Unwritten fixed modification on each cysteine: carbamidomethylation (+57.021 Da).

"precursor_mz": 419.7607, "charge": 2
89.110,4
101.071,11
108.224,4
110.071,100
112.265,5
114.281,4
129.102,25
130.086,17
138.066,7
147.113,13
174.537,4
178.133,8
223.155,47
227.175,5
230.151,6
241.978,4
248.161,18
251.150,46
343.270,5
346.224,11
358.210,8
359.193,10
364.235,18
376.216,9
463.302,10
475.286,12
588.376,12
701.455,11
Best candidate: HLIVQTK - very high
Mods: none | Formula: C38H67N11O10 | Theoretical neutral mass: 837.5072 Da | Precursor mass error: -0.5 ppm | Matched intensity: 90% | Bond coverage: 6 of 6 | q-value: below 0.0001 | From protein: Small ribosomal subunit protein bS6 (rpsF, Q1LLW8) | Order taken from the database: none
Ions assigned: 110.071 = H immonium, 223.155 = a2, 251.150 = b2, 129.102 = y1-H2O, 364.235 = b3, 248.161 = y2, 130.086 = y1-NH3, 147.113 = y1, 475.286 = y4, 588.376 = y5, 346.224 = b3-H2O, 101.071 = Q immonium, 701.455 = y6, 463.302 = b4, 359.193 = y3-NH3, 376.216 = y3, 358.210 = y3-H2O, 230.151 = y2-H2O, 227.175 = internal LI

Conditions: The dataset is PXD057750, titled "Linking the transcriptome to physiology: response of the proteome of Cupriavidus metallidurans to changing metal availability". Sampled organism(s): Cupriavidus metallidurans CH34. The sample: medium: Tris-buffered mineral salt medium with sodium gluconate. Proteolysis was carried out with trypsin. Fragmentation by HCD; spectra measured on Orbitrap Exploris 480.